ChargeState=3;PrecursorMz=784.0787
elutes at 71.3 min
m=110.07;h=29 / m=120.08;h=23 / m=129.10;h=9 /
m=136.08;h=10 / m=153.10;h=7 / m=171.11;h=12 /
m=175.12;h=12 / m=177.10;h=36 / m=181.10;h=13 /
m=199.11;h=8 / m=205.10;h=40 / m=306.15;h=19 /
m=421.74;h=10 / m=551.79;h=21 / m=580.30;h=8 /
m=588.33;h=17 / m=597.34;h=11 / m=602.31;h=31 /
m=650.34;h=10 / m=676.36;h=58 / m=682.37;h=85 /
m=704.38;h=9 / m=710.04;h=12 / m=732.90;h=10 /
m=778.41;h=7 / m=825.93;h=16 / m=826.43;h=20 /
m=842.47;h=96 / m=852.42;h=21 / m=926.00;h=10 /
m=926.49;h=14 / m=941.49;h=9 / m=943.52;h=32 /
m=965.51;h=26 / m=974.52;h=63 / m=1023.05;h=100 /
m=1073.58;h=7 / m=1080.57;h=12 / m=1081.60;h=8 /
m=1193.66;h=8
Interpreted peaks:
y19++	1023.05
y8+	842.47
y19+++	682.37
y18++	974.52
b2+	205.10
a2+	177.10
y9+	943.52
imm H	110.07
y18-H2O++	965.51
imm F	120.08
y15++ isotope	826.43
b3+	306.15
y11-H2O++	588.33
y15++	825.93
y9-NH3+	926.49
int TP-H2O	181.10
int IG	171.11
y1+	175.12
y10+	1080.57
y11++	597.34
y17++	926.00
y14++	732.90
y8++	421.74
y13++	704.38
y11+	1193.66
int TP	199.11
y20++	1073.58
p-NH3+++	778.41
What it could be:
1. GFTPPSLWGVDLHTPSAIGLER, high
Elemental formula: C108H164N28O31
Precursor error: +1.1 ppm
Matched intensity: 78%
Bonds covered: 12 of 21
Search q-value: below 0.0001
Observed mass: 2349.214 Da

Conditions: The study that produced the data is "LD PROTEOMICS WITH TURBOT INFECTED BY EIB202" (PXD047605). Species sampled: Scophthalmus maximus. Experimental condition: material: liver lipid droplets; time: 48 hours post-injection; treatment: PBS injection (control). Digestion enzyme: trypsin. Data were collected with HCD fragmentation on Q Exactive HF.